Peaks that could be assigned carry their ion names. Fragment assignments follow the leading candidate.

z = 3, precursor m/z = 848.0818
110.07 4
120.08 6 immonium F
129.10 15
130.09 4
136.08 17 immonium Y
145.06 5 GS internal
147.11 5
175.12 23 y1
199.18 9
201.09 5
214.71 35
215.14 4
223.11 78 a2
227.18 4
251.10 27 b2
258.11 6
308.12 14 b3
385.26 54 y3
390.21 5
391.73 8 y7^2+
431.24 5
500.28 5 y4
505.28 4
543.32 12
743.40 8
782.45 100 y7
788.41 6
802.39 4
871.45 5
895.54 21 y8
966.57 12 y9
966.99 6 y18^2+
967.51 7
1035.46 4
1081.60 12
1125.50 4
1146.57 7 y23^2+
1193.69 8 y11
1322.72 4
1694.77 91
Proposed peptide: SYGSGSASGFM[+15.9949]ATENLALPGKDPIR
P(correct): 90%
Modified residues: oxidation on M11
Chemical formula: C109H172N30O38S
Theoretical neutral mass: 2541.2170 Da
Precursor error: +2.6 ppm
Matched intensity: 60%
Bond coverage: 10 of 24
Precursor neutral mass: 2541.224 Da
Residues whose order the peaks leave open: S1-Y2, S4-A7, S8-E14, N15-L16, P19-K21, P23-I24

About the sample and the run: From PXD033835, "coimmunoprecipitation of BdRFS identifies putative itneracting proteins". Sample species: Brachypodium distachyon. The study looks for proteins that interact with the Brachypodium distachyon Regulator of Stress and Flowering protein (BdRFS) in healthy leaf tissue. An N-terminally His-SUMO-tagged BdRFS, truncated by its first 45 residues to make it soluble, was used as bait for co-immunoprecipitation, and the eluted proteins were identified by LC-MS/MS. The sample: material: leaf; health: healthy; extract: co-immunoprecipitation eluate, in-gel trypsin digest. enzyme=trypsin. Recorded on Q Exactive HF. Processing: isotope clusters collapsed and converted to charge 1; other peaks left as measured.